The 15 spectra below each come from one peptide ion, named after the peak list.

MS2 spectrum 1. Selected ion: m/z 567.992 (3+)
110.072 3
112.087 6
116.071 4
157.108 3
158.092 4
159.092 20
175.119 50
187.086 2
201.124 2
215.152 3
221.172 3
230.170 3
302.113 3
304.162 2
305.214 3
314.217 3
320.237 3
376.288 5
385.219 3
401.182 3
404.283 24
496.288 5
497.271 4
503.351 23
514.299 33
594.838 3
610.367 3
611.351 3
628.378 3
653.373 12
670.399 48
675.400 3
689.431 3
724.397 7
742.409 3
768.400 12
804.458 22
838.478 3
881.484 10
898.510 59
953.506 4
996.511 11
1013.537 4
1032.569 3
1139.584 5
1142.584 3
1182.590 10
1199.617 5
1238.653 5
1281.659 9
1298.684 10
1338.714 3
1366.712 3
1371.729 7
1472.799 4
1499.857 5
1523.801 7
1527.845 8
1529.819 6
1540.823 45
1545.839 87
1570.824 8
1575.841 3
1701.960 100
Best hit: [+304.2071]-VVWDLDRPLER
Match confidence: very strong
Peak labels: 112.087 (immonium R-NH3), 157.108 (y1-H2O), 158.092 (y1-NH3), 159.092 (immonium W), 175.119 (y1), 302.113 (internal-WD), 304.162 (y2), 305.214 (cleaved tag), 376.288 (a1), 385.219 (internal-LDR), 401.182 (internal-VWD), 404.283 (b1), 496.288 (y4-H2O), 497.271 (y4-NH3), 503.351 (b2), 514.299 (y4), 594.838 (b7++), 653.373 (y5-NH3), 670.399 (y5), 689.431 (b3), 768.400 (y6-NH3), 804.458 (b4), 881.484 (y7-NH3), 898.510 (y7), 996.511 (y8-NH3), 1013.537 (y8), 1032.569 (b6), 1182.590 (y9-NH3), 1199.617 (y9), 1281.659 (y10-NH3), 1298.684 (y10), 1499.857 (a10), 1527.845 (b10), 1701.960 (precursor)

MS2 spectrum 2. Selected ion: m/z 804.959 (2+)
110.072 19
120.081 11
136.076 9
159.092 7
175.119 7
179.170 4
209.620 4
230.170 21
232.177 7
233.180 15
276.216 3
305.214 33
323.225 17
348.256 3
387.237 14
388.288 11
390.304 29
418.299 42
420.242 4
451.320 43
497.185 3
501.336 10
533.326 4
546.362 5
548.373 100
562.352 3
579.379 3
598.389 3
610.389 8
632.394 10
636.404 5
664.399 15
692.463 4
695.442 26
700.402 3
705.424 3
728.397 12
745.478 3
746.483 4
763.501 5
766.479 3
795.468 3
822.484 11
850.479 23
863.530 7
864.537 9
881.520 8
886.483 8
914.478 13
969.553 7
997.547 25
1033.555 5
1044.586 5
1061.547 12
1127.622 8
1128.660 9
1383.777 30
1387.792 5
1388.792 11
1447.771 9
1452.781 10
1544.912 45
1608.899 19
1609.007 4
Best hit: [+304.2071]-IM[+15.9949]YWFPK[+304.2071]
Match confidence: very strong
Peak labels: 120.081 (immonium F), 136.076 (immonium Y), 159.092 (immonium W), 305.214 (cleaved tag), 390.304 (a1), 418.299 (b1), 451.320 (y1), 497.185 (internal-M[+15.9949]YW), 501.336 (b2-CH4SO), 548.373 (y2), 664.399 (b3-CH4SO), 695.442 (y3), 700.402 (a3), 728.397 (b3), 850.479 (b4-CH4SO), 881.520 (y4), 886.483 (a4), 914.478 (b4), 997.547 (b5-CH4SO), 1033.555 (a5), 1044.586 (y5), 1061.547 (b5), 1127.622 (y6-CH4SO)

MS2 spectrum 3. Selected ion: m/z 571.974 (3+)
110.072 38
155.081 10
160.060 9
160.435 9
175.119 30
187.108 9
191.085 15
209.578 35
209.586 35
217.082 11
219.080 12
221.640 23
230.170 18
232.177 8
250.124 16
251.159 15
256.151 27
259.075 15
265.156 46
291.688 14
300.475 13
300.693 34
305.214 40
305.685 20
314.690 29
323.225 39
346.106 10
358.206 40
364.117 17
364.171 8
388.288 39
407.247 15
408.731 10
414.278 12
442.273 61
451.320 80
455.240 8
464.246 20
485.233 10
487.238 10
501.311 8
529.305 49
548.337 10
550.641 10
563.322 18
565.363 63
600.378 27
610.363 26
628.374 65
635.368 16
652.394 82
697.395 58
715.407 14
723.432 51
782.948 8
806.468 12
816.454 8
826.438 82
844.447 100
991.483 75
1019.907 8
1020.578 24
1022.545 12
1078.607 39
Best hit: [+304.2071]-HSVSEM[+15.9949]ASNK[+304.2071]
Match confidence: very strong
Peak labels: 110.072 (immonium H), 187.108 (internal-SV), 191.085 (internal-M[+15.9949]A-CO), 217.082 (internal-SE), 219.080 (internal-M[+15.9949]A), 221.640 (b1++), 256.151 (b2-H2O++), 265.156 (b2++), 305.214 (cleaved tag), 305.685 (b3-H2O++), 314.690 (b3++), 346.106 (internal-SEM[+15.9949]-H2O), 358.206 (b4++), 364.117 (internal-SEM[+15.9949]), 414.278 (a1), 442.273 (b1), 451.320 (y1), 487.238 (b6-H2O++), 501.311 (a2), 529.305 (b2), 548.337 (y2-NH3), 550.641 (precursor-CH4SO+++), 565.363 (y2), 600.378 (a3), 610.363 (b3-H2O), 628.374 (b3), 635.368 (y3-NH3), 652.394 (y3), 697.395 (b4-H2O), 715.407 (b4), 723.432 (y4), 806.468 (y5-CH4SO), 816.454 (a5), 826.438 (b5-H2O), 844.447 (b5), 991.483 (b6), 1022.545 (y7-CH4SO)

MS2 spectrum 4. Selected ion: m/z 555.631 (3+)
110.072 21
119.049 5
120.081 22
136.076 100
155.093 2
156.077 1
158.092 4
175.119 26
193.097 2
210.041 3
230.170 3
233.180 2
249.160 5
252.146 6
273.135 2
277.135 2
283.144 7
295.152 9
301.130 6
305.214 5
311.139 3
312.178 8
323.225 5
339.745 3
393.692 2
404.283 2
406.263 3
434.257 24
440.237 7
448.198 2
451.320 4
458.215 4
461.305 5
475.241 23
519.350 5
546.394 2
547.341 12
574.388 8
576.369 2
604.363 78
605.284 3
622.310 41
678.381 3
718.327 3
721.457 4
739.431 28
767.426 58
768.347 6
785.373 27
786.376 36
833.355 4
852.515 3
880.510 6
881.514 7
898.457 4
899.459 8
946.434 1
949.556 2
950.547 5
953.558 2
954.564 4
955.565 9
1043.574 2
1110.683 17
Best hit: [+304.2071]-ELGYIYFYHR
Match confidence: very strong
Peak labels: 110.072 (immonium H), 120.081 (immonium F), 136.076 (immonium Y), 158.092 (y1-NH3), 175.119 (y1), 273.135 (internal-YH-CO), 283.144 (internal-YF-CO), 295.152 (y2-NH3), 301.130 (internal-YH), 305.214 (cleaved tag), 311.139 (internal-YF), 312.178 (y2), 406.263 (a1), 434.257 (b1), 448.198 (internal-FYH), 458.215 (y3-NH3), 475.241 (y3), 519.350 (a2), 547.341 (b2), 576.369 (a3), 604.363 (b3), 605.284 (y4-NH3), 622.310 (y4), 739.431 (a4), 767.426 (b4), 768.347 (y5-NH3), 785.373 (y5), 852.515 (a5), 880.510 (b5), 898.457 (y6), 1043.574 (b6)

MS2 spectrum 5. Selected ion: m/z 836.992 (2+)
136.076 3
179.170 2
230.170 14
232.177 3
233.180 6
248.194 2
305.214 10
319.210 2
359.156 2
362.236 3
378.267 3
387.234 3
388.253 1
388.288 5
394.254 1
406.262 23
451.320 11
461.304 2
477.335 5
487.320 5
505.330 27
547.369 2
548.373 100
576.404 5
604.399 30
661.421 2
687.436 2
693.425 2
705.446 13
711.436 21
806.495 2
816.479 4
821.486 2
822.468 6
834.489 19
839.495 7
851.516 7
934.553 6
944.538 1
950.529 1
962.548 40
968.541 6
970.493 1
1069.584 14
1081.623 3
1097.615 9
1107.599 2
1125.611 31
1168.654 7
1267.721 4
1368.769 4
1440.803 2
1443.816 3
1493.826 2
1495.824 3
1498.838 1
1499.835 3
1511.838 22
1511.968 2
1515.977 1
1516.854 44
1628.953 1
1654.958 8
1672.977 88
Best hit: [+304.2071]-TVVTEQYPK[+304.2071]
Match confidence: very strong
Peak labels: 136.076 (immonium Y), 305.214 (cleaved tag), 359.156 (internal-TEQ), 378.267 (a1), 406.262 (b1), 451.320 (y1), 477.335 (a2), 487.320 (b2-H2O), 505.330 (b2), 548.373 (y2), 576.404 (a3), 604.399 (b3), 687.436 (b4-H2O), 693.425 (y3-H2O), 705.446 (b4), 711.436 (y3), 806.495 (a5), 816.479 (b5-H2O), 821.486 (y4-H2O), 822.468 (y4-NH3), 834.489 (b5), 839.495 (y4), 934.553 (a6), 944.538 (b6-H2O), 950.529 (y5-H2O), 962.548 (b6), 968.541 (y5), 1069.584 (y6), 1097.615 (a7), 1107.599 (b7-H2O), 1125.611 (b7), 1168.654 (y7), 1267.721 (y8), 1672.977 (precursor)

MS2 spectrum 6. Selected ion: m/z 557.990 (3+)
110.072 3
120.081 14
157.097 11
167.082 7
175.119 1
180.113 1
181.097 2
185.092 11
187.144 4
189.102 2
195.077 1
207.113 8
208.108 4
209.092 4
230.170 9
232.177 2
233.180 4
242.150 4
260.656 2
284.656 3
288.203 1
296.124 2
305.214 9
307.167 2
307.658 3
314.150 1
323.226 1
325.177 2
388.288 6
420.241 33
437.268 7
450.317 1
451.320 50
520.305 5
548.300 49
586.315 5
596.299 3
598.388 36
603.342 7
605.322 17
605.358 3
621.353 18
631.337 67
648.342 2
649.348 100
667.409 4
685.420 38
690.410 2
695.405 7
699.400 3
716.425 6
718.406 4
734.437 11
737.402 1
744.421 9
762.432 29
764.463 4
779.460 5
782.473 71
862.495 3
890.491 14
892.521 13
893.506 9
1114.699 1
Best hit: [+304.2071]-DQTIQPSFK[+304.2071]
Match confidence: very strong
Peak labels: 120.081 (immonium F), 157.097 (internal-PS-CO), 167.082 (internal-PS-H2O), 185.092 (internal-PS), 242.150 (internal-IQ), 305.214 (cleaved tag), 420.241 (b1), 451.320 (y1), 520.305 (a2), 548.300 (b2), 598.388 (y2), 621.353 (a3), 631.337 (b3-H2O), 649.348 (b3), 667.409 (y3-H2O), 685.420 (y3), 734.437 (a4), 744.421 (b4-H2O), 762.432 (b4), 764.463 (y4-H2O), 782.473 (y4), 862.495 (a5), 890.491 (b5), 892.521 (y5-H2O), 893.506 (y5-NH3)

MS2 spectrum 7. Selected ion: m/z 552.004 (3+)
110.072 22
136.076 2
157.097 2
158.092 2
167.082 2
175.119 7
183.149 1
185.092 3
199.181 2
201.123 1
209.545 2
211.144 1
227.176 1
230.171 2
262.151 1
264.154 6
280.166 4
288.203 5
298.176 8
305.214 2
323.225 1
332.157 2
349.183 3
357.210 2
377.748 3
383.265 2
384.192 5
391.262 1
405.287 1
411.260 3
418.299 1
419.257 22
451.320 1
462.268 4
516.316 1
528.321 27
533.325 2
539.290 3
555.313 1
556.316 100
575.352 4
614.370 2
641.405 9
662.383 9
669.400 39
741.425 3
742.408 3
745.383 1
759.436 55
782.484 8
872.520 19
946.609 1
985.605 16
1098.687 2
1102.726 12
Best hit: [+304.2071]-NHLILPSLISSR
Match confidence: very strong
Peak labels: 110.072 (immonium H), 157.097 (internal-PS-CO), 158.092 (y1-NH3), 167.082 (internal-PS-H2O), 175.119 (y1), 183.149 (internal-LP-CO), 185.092 (internal-PS), 199.181 (internal-LI-CO), 201.123 (internal-SL), 211.144 (internal-LP), 227.176 (internal-LI), 262.151 (y2), 280.166 (internal-LPS-H2O), 298.176 (internal-LPS), 305.214 (cleaved tag), 332.157 (y3-NH3), 349.183 (y3), 391.262 (a1), 411.260 (internal-ILPS), 419.257 (b1), 462.268 (y4), 528.321 (a2), 539.290 (b2-NH3), 556.316 (b2), 575.352 (y5), 641.405 (a3), 662.383 (y6), 669.400 (b3), 741.425 (y7-H2O), 742.408 (y7-NH3), 759.436 (y7), 782.484 (b4), 872.520 (y8), 985.605 (y9), 1098.687 (y10)

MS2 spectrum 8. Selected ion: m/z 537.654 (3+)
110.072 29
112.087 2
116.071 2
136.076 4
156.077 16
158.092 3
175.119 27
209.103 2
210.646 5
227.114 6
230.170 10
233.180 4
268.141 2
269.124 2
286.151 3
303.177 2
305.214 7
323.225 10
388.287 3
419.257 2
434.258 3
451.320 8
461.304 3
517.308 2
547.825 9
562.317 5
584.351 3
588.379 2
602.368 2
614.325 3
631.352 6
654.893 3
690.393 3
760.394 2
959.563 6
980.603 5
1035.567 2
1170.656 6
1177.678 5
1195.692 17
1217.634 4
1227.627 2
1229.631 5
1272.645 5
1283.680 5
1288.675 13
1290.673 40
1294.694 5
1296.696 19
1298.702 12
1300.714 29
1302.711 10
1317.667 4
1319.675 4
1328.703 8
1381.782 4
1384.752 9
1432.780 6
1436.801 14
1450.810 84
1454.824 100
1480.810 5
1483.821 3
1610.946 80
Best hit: [+304.2071]-NK[+304.2071]ENTIQR
Match confidence: strong
Peak labels: 112.087 (immonium R-NH3), 158.092 (y1-NH3), 175.119 (y1), 286.151 (y2-NH3), 303.177 (y2), 305.214 (cleaved tag), 419.257 (b1), 517.308 (y4), 547.825 (b4++), 614.325 (y5-NH3), 631.352 (y5), 654.893 (b6++), 760.394 (y6), 980.603 (b3), 1177.678 (b5-H2O), 1195.692 (b5), 1610.946 (precursor)

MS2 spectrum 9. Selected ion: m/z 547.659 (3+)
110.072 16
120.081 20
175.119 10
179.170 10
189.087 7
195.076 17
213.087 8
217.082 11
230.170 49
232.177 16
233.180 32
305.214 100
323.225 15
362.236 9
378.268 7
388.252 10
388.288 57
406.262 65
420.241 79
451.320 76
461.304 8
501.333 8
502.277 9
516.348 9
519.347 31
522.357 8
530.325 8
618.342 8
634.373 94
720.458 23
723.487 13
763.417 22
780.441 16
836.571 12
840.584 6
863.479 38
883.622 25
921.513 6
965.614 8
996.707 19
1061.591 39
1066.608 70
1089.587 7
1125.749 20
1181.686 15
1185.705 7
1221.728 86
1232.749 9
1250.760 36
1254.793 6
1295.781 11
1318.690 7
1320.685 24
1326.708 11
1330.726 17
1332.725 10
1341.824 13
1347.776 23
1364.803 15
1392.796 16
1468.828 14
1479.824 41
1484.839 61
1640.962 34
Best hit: [+304.2071]-DPTFRPTAK[+304.2071]
Match confidence: very strong
Peak labels: 120.081 (immonium F), 305.214 (cleaved tag), 420.241 (b1), 451.320 (y1), 522.357 (y2), 618.342 (b3), 720.458 (y4), 921.513 (b5), 1221.728 (y8), 1640.962 (precursor)

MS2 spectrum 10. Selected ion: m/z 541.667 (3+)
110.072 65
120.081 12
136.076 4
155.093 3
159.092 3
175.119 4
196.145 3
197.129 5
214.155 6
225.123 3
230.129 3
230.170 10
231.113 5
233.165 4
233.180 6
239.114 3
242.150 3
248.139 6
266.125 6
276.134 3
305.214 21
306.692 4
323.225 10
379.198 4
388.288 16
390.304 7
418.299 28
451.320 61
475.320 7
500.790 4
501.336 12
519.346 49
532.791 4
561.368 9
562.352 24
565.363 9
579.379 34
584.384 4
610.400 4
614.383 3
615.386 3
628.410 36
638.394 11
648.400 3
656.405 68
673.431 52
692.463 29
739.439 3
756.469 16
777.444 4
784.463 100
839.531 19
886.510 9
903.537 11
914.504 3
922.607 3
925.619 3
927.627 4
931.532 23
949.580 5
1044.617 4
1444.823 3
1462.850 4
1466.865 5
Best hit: [+304.2071]-LTHQFLQK[+304.2071]
Match confidence: very strong
Peak labels: 110.072 (immonium H), 120.081 (immonium F), 214.155 (internal-LQ-CO), 239.114 (internal-TH), 242.150 (internal-LQ), 248.139 (internal-QF-CO), 266.125 (internal-HQ), 276.134 (internal-QF), 305.214 (cleaved tag), 390.304 (a1), 418.299 (b1), 451.320 (y1), 501.336 (b2-H2O), 519.346 (b2), 561.368 (y2-H2O), 562.352 (y2-NH3), 579.379 (y2), 628.410 (a3), 638.394 (b3-H2O), 656.405 (b3), 692.463 (y3), 756.469 (a4), 784.463 (b4), 839.531 (y4), 903.537 (a5), 914.504 (b5-NH3), 931.532 (b5), 1044.617 (b6)

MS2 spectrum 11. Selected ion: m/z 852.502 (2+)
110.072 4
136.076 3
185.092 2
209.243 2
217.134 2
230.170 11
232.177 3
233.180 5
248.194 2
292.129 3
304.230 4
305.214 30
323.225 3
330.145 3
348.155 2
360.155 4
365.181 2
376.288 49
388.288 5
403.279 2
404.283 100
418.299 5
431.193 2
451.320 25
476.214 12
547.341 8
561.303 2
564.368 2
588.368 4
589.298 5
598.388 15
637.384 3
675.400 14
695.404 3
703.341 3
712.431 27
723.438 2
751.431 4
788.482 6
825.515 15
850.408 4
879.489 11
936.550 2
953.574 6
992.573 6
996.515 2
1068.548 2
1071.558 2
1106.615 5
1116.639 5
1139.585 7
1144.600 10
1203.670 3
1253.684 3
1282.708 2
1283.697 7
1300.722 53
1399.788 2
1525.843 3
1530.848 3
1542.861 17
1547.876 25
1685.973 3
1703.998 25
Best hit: [+304.2071]-VPSYQINFK[+304.2071]
Match confidence: very strong
Peak labels: 136.076 (immonium Y), 185.092 (internal-PS), 292.129 (internal-YQ), 305.214 (cleaved tag), 330.145 (internal-PSY-H2O), 348.155 (internal-PSY), 376.288 (a1), 404.283 (b1), 451.320 (y1), 476.214 (internal-PSYQ), 588.368 (b3), 589.298 (internal-PSYQI), 598.388 (y2), 695.404 (y3-NH3), 703.341 (internal-PSYQIN), 712.431 (y3), 723.438 (a4), 751.431 (b4), 825.515 (y4), 879.489 (b5), 936.550 (y5-NH3), 953.574 (y5), 992.573 (b6), 1106.615 (b7), 1116.639 (y6), 1203.670 (y7), 1253.684 (b8), 1282.708 (y8-H2O), 1283.697 (y8-NH3), 1300.722 (y8), 1703.998 (precursor)

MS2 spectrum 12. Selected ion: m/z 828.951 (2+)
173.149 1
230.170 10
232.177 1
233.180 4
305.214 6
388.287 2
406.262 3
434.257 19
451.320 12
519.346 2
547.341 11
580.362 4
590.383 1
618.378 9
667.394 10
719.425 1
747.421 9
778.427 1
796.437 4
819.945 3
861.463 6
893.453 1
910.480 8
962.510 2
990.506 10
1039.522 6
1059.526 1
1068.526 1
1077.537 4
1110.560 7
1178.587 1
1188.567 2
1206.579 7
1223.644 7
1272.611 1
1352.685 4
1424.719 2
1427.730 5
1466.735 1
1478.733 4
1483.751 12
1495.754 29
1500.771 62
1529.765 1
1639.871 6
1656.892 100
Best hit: [+304.2071]-ELAENESEK[+304.2071]
Match confidence: very strong
Peak labels: 305.214 (cleaved tag), 406.262 (a1), 434.257 (b1), 451.320 (y1), 519.346 (a2), 547.341 (b2), 580.362 (y2), 590.383 (a3), 618.378 (b3), 667.394 (y3), 719.425 (a4), 747.421 (b4), 778.427 (y4-H2O), 796.437 (y4), 819.945 (precursor-H2O++), 861.463 (b5), 893.453 (y5-NH3), 910.480 (y5), 962.510 (a6), 990.506 (b6), 1039.522 (y6), 1059.526 (b7-H2O), 1077.537 (b7), 1110.560 (y7), 1178.587 (a8), 1188.567 (b8-H2O), 1206.579 (b8), 1223.644 (y8), 1656.892 (precursor)

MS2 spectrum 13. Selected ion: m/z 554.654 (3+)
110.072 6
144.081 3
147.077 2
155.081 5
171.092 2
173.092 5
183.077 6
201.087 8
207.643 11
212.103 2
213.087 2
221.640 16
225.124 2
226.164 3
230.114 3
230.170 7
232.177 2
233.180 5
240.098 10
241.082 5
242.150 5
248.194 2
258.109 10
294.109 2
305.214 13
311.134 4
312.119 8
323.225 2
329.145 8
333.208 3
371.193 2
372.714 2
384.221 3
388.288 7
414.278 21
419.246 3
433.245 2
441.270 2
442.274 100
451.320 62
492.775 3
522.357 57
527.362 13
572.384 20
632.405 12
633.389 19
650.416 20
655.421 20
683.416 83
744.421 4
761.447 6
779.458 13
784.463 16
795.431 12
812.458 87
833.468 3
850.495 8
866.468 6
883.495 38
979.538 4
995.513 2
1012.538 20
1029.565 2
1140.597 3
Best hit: [+304.2071]-HLQEAEQAK[+304.2071]
Match confidence: very strong
Peak labels: 110.072 (immonium H), 173.092 (internal-EA-CO), 183.077 (internal-EA-H2O), 201.087 (internal-EA), 221.640 (b1++), 226.164 (y1++), 230.114 (internal-QE-CO), 240.098 (internal-QE-H2O), 242.150 (internal-LQ), 258.109 (internal-QE), 305.214 (cleaved tag), 311.134 (internal-QEA-H2O), 329.145 (internal-QEA), 333.208 (b3-H2O++), 371.193 (internal-LQE), 414.278 (a1), 433.245 (b5-H2O++), 442.274 (b1), 451.320 (y1), 522.357 (y2), 527.362 (a2), 632.405 (y3-H2O), 633.389 (y3-NH3), 650.416 (y3), 655.421 (a3), 683.416 (b3), 761.447 (y4-H2O), 779.458 (y4), 784.463 (a4), 795.431 (b4-NH3), 812.458 (b4), 833.468 (y5-NH3), 850.495 (y5), 866.468 (b5-NH3), 883.495 (b5), 979.538 (y6), 995.513 (b6-NH3), 1012.538 (b6), 1140.597 (b7)

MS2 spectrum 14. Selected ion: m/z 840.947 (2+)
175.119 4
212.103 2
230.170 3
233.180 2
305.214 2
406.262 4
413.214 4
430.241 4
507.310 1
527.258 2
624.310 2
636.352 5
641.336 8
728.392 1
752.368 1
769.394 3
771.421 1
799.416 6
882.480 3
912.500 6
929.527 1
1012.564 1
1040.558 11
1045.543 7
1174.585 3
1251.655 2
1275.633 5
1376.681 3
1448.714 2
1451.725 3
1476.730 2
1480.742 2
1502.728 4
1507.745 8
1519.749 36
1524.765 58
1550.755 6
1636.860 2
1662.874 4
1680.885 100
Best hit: [+304.2071]-TTEYLQPNPASR
Match confidence: very strong
Peak labels: 175.119 (y1), 305.214 (cleaved tag), 406.262 (b1), 413.214 (y4-NH3), 430.241 (y4), 507.310 (b2), 527.258 (y5-NH3), 624.310 (y6-NH3), 636.352 (b3), 641.336 (y6), 752.368 (y7-NH3), 769.394 (y7), 771.421 (a4), 799.416 (b4), 882.480 (y8), 912.500 (b5), 1012.564 (a6), 1040.558 (b6), 1045.543 (y9), 1174.585 (y10), 1251.655 (b8), 1275.633 (y11), 1680.885 (precursor)

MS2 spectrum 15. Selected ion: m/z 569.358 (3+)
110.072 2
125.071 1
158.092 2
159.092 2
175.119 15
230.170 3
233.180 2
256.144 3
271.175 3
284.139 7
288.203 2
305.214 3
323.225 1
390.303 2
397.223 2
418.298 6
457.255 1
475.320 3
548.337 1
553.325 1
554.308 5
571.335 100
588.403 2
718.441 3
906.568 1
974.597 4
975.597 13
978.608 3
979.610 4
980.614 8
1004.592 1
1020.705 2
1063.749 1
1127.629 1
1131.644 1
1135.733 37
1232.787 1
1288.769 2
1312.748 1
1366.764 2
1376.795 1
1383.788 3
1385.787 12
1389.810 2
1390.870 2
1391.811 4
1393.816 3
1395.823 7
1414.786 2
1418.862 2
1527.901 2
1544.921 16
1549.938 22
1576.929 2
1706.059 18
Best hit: [+304.2071]-LGLK[+304.2071]DPWLR
Match confidence: very strong
Peak labels: 158.092 (y1-NH3), 159.092 (immonium W), 175.119 (y1), 256.144 (internal-PW-CO), 271.175 (y2-NH3), 284.139 (internal-PW), 288.203 (y2), 305.214 (cleaved tag), 390.303 (a1), 397.223 (internal-PWL), 418.298 (b1), 457.255 (y3-NH3), 475.320 (b2), 548.337 (internal-K[+304.2071]D), 553.325 (y4-H2O), 554.308 (y4-NH3), 571.335 (y4), 588.403 (b3), 718.441 (internal-GLK[+304.2071]D), 1020.705 (b4), 1135.733 (b5), 1232.787 (b6), 1288.769 (y8), 1390.870 (a7), 1418.862 (b7), 1706.059 (precursor)

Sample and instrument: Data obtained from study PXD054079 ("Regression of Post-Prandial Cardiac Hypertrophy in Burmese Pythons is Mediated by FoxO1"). Species: Python bivittatus. enzyme=trypsin. The peptides were measured on Q Exactive HF-X. Charge deconvolution was applied to those fragments whose charge was readable.